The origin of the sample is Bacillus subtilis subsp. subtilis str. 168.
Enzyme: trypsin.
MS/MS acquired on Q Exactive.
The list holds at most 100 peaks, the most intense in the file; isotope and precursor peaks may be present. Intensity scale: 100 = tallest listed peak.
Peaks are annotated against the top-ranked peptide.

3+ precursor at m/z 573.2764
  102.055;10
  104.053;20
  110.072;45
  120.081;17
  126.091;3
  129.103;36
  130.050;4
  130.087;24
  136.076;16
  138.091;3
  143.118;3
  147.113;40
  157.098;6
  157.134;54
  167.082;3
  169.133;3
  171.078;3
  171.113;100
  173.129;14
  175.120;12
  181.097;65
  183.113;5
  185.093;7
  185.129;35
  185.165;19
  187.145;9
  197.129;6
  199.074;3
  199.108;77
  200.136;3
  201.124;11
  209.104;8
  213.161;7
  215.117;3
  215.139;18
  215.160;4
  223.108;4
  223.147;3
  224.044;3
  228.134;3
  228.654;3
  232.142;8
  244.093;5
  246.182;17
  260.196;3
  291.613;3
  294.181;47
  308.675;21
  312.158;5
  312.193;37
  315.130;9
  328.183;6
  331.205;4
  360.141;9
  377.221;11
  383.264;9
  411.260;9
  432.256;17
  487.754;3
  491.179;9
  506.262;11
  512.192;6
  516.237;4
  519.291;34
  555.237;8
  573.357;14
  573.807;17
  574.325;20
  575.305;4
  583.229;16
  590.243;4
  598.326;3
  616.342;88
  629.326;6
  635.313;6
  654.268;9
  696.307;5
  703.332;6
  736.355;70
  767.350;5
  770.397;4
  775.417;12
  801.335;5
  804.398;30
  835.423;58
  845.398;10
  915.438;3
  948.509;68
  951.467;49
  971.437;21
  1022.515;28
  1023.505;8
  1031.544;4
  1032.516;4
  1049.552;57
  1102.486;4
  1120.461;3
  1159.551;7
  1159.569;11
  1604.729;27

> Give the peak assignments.
y1 175.120
y2 232.142
y3 331.205
y4 432.256
y5 519.291
y6 616.342
y6^2 308.675
y8 804.398
y9 951.467
y10 1022.515
y11 1159.569
y15 1604.729
b2 185.129
b6 696.307
b7 767.350
b9 971.437
b10 1102.486
y2-NH3 215.117
y6-H2O 598.326
a2 157.134
internal AEN 315.130
internal ENMH 512.192
E immonium 102.055
M immonium 104.053
H immonium 110.072
F immonium 120.081

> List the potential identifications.
IAENMHAFGMPSTVGR (high)

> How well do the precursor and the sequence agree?
The calculated value is m/z 573.2765, and the resulting error is -0.1 ppm.

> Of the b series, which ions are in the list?
b2, b6, b7, b9 and b10.